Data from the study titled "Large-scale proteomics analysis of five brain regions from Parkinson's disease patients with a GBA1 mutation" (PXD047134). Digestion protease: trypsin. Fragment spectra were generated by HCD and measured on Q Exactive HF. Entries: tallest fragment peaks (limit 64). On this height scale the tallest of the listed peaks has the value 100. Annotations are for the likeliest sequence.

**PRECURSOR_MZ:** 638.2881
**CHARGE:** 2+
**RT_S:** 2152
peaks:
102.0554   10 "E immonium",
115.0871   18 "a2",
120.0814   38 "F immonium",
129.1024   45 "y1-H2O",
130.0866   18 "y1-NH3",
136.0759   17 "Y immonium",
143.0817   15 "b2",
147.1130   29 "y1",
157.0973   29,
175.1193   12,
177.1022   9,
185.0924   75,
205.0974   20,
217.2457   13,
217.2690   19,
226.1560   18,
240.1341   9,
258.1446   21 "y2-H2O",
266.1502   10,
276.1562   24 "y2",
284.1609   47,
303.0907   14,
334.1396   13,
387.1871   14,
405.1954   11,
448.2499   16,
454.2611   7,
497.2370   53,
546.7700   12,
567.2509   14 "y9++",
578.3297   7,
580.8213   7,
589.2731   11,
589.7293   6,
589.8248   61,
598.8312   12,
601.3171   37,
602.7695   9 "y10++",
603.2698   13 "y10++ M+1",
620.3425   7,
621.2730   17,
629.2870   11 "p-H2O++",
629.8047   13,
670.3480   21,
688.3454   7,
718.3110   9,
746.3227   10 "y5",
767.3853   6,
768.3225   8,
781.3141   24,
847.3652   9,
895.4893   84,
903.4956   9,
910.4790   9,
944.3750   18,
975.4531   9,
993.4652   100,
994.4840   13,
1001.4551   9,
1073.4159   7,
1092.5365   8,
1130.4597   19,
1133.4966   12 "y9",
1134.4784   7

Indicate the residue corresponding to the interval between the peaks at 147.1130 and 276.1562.
Difference 129.0432, in line with glutamate (E) (residue mass 129.0426).

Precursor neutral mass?
Using (m/z − 1.00728) × 2, the mass is 1274.562 Da.

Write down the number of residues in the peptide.
11 residues.

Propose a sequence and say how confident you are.
* AAGSDKFC[Carbamidomethyl]YEK 99%